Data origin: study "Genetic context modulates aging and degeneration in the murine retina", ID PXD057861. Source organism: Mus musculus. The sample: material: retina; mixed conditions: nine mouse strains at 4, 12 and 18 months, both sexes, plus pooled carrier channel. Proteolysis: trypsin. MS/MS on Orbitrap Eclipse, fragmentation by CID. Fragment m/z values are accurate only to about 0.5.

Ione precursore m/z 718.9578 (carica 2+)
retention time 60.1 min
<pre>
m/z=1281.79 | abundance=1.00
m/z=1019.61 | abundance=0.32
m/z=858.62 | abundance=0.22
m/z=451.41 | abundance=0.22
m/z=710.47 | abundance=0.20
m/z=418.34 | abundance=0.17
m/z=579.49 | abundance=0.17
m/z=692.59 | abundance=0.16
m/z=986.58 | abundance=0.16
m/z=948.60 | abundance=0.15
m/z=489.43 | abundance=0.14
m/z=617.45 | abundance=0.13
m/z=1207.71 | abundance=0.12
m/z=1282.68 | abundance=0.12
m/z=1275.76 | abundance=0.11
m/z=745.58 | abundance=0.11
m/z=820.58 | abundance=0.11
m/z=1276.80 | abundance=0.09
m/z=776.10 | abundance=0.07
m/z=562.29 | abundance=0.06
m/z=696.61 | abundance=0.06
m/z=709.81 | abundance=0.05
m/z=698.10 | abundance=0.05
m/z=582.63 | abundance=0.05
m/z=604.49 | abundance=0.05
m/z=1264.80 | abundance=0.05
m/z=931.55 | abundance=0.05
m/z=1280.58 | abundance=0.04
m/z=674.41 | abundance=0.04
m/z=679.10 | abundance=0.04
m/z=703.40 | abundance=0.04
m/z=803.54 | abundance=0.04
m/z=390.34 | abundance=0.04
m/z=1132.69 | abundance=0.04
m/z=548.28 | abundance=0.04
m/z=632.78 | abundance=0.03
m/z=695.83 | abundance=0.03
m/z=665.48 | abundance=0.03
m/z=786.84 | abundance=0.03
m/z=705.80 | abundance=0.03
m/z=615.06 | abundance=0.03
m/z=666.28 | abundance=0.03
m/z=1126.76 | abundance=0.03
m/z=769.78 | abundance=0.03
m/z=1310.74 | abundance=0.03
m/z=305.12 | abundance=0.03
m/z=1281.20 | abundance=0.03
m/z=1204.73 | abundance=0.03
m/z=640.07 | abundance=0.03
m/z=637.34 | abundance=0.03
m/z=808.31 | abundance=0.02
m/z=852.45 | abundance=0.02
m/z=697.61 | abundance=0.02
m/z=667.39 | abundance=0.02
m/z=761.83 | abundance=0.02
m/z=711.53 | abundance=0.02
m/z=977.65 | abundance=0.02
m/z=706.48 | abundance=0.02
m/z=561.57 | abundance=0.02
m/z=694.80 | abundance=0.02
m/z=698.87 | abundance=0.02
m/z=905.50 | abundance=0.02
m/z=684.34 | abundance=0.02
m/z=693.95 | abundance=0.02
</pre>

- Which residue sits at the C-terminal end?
  Residue: lysine (K).

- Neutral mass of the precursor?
  By the relation M = (m/z − 1.00728) × 2, M is 1435.901 Da.

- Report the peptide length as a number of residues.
  Number of residues: 7.

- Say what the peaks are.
  a1 390.34
b1 418.34
y1 451.41
b2 489.43
y2 579.49
b3 617.45
y3 692.59
b4 745.58
y4-NH3 803.54
y4 820.58
b5 858.62
y5-NH3 931.55
y5 948.60
b6 986.58
y6 1019.61

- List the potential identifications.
  (tmtpro)-LAQQIQK(tmtpro) (99%)

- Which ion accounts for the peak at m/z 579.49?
  Ion: y2. m/z: 579.49. Corresponds to the last 2 residues (QK), charge 1+.

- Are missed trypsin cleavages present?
  No missed sites.

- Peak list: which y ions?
  y1, y2, y3, y4, y5 and y6.

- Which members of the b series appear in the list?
  b1, b2, b3, b4, b5 and b6.